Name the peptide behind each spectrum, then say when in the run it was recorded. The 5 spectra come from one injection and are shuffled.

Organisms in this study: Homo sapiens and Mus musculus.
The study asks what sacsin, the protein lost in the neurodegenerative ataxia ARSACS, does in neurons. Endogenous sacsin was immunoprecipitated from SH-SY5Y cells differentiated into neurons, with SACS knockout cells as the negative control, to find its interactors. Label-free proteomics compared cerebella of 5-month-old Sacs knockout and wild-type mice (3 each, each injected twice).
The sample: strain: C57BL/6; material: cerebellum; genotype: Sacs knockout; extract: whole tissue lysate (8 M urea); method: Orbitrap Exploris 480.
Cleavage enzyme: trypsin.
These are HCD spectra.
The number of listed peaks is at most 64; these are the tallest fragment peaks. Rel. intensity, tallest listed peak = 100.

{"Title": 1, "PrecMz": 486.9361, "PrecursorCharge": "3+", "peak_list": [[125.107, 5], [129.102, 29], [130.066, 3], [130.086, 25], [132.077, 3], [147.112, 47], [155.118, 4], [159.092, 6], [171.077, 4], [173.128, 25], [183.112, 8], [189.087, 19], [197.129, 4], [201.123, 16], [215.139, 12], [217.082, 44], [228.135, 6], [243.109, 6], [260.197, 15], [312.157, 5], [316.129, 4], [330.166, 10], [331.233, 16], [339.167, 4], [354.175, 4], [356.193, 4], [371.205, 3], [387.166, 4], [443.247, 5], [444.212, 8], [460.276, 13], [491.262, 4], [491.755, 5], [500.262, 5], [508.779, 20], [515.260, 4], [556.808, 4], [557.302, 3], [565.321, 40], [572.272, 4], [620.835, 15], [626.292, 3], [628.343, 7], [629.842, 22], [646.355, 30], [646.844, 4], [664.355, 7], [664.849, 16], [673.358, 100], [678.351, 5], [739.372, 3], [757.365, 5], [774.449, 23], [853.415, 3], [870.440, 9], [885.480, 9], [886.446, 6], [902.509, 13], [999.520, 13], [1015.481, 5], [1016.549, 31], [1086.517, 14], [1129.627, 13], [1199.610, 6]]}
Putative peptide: LSELNQKWEALK, near certain
Ions assigned: 129.102: y1-H2O; 130.086: y1-NH3; 147.112: y1; 159.092: imm(W); 173.128: a2; 183.112: b2-H2O; 189.087: int. SE-CO; 201.123: b2; 217.082: int. SE; 228.135: int. LN; 243.109: int. NQ; 260.197: y2; 312.157: b3-H2O; 316.129: int. WE; 330.166: b3; 331.233: y3; 356.193: int. LNQ; 371.205: int. NQK; 387.166: int. WEA; 443.247: b4; 460.276: y4; 491.262: b8-H2O^2; 491.755: b8-NH3^2; 500.262: b8^2; 508.779: y8^2; 515.260: int. KWEA; 556.808: y9-NH3^2; 565.321: y9^2; 620.835: y10-H2O^2; 628.343: y5-H2O; 629.842: y10^2; 646.355: y5; 664.355: y11-H2O^2; 664.849: y11-NH3^2; 673.358: y11^2; 774.449: y6; 885.480: y7-NH3; 902.509: y7; 999.520: b8; 1016.549: y8; 1129.627: y9; 1199.610: b10
Retention time: 40.2 min

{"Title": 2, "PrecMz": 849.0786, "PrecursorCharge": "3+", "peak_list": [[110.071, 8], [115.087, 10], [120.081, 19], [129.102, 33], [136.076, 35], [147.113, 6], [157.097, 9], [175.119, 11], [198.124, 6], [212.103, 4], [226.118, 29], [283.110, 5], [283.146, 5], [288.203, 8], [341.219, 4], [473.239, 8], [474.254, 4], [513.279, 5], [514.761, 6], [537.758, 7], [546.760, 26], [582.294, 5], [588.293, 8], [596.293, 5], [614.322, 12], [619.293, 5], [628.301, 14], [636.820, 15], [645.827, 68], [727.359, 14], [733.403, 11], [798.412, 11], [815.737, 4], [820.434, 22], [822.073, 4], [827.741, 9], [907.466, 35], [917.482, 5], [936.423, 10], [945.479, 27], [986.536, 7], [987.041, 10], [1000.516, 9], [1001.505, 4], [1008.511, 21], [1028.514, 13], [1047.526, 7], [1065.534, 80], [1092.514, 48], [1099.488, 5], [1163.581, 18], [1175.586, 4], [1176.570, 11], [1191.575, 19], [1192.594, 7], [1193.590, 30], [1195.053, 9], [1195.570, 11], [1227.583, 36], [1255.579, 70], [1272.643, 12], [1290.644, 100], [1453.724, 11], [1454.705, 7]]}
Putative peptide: GVAERTPSFM(ox)YPQGTSSSQMVLR, near certain
Ions assigned: 120.081: imm(F); 129.102: a2; 136.076: imm(Y); 157.097: b2; 175.119: y1; 198.124: int. PQ-CO; 226.118: int. PQ; 288.203: y2; 473.239: b9^2; 513.279: b5; 537.758: b10-H2O^2; 546.760: b10^2; 588.293: y11-H2O^2; 614.322: b6; 619.293: b11-H2O^2; 636.820: y12-H2O^2; 645.827: y12^2; 727.359: y13^2; 733.403: y6; 798.412: b8; 820.434: y7; 827.741: precursor-CH4SO^3; 907.466: y8; 917.482: a9; 945.479: b9; 1008.511: y9; 1028.514: b10-CH4SO; 1047.526: y10-H2O; 1065.534: y10; 1092.514: b10; 1175.586: y11-H2O; 1176.570: y11-NH3; 1191.575: b11-CH4SO; 1193.590: y11; 1195.053: y21^2; 1227.583: a11; 1255.579: b11; 1272.643: y12-H2O; 1290.644: y12; 1453.724: y13
Retention time: 45.6 min

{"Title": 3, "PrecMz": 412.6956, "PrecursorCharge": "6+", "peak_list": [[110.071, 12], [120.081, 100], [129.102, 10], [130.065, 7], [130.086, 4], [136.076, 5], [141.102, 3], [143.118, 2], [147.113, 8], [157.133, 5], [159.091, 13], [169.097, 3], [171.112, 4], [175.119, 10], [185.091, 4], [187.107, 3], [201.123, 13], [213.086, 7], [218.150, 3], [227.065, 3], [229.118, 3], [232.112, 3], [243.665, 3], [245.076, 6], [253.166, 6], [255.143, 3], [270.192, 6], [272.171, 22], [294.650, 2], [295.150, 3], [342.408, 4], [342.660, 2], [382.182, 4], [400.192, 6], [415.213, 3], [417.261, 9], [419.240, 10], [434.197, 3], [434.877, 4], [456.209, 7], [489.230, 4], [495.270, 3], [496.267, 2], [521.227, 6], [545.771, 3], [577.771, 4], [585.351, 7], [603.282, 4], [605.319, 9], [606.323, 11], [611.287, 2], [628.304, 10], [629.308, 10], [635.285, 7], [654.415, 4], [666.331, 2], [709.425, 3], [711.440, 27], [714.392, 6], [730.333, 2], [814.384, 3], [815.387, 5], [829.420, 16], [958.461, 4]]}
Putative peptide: LRFPAEDEFPDLSSHNNHM(ox)AK, near certain
Ions assigned: 110.071: imm(H); 120.081: imm(F); 129.102: y1-H2O; 130.086: y1-NH3; 141.102: int. PA-CO; 147.113: y1; 169.097: int. PA; 185.091: int. PD-CO; 201.123: y2-NH3; 213.086: int. PD; 218.150: y2; 227.065: int. ED-H2O; 229.118: int. DL; 245.076: int. ED; 253.166: b2-NH3; 270.192: b2; 415.213: b7^2; 417.261: b3; 434.197: y7^2; 456.209: y12^3; 489.230: y9-CH4SO^2; 521.227: y9^2; 545.771: y10-CH4SO^2; 577.771: y10^2; 585.351: b5; 603.282: y11-CH4SO^2; 635.285: y11^2; 666.331: y6-CH4SO; 714.392: b6; 730.333: y6; 829.420: b7; 958.461: b8
Probably co-isolated: ERNLDWFPR, charge 3, m/z 411.54; its peaks: 175.119: y1; 272.171: y2; 400.192: b3; 419.240: y3; 605.319: y4; 628.304: b5; 814.384: b6
Retention time: 44.1 min

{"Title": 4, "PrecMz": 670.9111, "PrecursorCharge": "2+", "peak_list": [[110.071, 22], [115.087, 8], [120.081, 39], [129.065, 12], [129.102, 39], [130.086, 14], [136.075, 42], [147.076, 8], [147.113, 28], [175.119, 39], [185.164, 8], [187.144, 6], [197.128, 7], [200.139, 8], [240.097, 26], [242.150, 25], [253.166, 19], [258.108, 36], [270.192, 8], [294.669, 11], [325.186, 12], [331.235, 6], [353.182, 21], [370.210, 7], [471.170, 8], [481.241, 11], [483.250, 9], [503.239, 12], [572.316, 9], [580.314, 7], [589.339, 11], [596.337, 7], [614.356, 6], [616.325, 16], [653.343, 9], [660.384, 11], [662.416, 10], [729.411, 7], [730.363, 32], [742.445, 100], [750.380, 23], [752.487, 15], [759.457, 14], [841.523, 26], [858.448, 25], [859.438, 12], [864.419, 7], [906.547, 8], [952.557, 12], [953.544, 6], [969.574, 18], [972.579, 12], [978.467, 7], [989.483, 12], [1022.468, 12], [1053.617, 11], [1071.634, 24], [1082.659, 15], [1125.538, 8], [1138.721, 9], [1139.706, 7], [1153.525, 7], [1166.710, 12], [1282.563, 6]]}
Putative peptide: IRVNVVAPGFIR, near certain
Ions assigned: 120.081: imm(F); 175.119: y1; 253.166: b2-NH3; 270.192: b2; 325.186: int. VAPG; 572.316: y5-NH3; 589.339: y5; 660.384: y6; 752.487: b7; 759.457: y7; 906.547: b9; 972.579: y9; 1053.617: b10; 1071.634: y10; 1166.710: b11
Probably co-isolated: RAM(ox)QIIEMYEPDEELK, charge 3, m/z 670.99; its peaks: 147.113: y1; 503.239: b4; 616.325: b5; 729.411: b6; 730.363: y6; 858.448: b7; 1022.468: y8
Retention time: 47.6 min

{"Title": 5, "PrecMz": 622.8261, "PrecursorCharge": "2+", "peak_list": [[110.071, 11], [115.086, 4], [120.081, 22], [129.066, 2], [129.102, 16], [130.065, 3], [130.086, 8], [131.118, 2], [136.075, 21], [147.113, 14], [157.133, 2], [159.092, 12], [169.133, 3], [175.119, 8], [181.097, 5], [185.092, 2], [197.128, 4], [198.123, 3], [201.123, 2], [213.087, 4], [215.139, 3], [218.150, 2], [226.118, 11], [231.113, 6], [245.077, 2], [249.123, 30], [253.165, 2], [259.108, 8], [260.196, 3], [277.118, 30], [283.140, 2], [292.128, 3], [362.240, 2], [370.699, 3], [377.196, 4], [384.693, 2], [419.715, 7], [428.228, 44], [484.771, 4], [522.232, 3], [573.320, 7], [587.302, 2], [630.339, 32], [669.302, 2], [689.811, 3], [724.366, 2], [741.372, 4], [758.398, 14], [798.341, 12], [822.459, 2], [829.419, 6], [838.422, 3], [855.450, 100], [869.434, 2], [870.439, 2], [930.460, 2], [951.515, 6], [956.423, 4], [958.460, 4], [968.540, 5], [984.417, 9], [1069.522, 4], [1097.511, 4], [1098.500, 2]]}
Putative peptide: EFLPQGPVAMR, near certain
Ions assigned: 120.081: imm(F); 169.133: int. PV-CO; 175.119: y1; 197.128: int. PV; 198.123: int. PQ-CO; 226.118: int. PQ; 249.123: a2; 259.108: b2-H2O; 277.118: b2; 283.140: int. PQG; 377.196: y3; 419.715: y8-NH3^2; 428.228: y8^2; 484.771: y9^2; 573.320: y5; 630.339: y6; 741.372: y7-NH3; 758.398: y7; 838.422: y8-NH3; 855.450: y8; 951.515: y9-NH3; 968.540: y9
Retention time: 48.1 min